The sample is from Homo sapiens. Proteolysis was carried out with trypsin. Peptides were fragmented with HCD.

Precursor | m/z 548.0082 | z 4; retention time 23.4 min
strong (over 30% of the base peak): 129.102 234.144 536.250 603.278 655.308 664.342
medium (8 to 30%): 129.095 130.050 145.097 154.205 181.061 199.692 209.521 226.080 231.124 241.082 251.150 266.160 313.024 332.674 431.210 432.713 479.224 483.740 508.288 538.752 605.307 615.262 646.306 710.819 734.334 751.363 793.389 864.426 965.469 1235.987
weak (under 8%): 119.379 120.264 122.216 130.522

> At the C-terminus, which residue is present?
Lysine, i.e. K.

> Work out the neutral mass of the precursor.
2188.004 Da = 4 × (m/z − 1.00728).

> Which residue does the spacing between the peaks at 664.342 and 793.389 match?
Observed difference: 129.047. Matching residue: glutamate (E). Residue mass: 129.043.

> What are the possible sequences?
1) KHLENEESQETAEKGGGMSK (confident, 99%)

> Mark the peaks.
129.10 (y1-18) | 234.14 (y2) | 251.15 (HL internal) | 266.16 (b2) | 332.67 (y7^2+) | 432.71 (y9^2+) | 479.22 (y5) | 508.29 (b4) | 536.25 (y6) | 538.75 (y11-18^2+) | 603.28 (y12-17^2+) | 605.31 (b5-17) | 646.31 (y13-18^2+) | 655.31 (y13^2+) | 664.34 (y7) | 710.82 (y14-18^2+) | 734.33 (b6-17) | 751.36 (b6) | 793.39 (y8) | 864.43 (y9) | 965.47 (y10)

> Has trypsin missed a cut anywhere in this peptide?
2: after K1 and K14.

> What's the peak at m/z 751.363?
m/z 751.363 represents b6, namely the first 6 residues (KHLENE), charge 1+.

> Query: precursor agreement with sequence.
The error is -1.3 ppm relative to the theoretical m/z of 548.0089.

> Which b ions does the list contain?
b2, b4 and b6.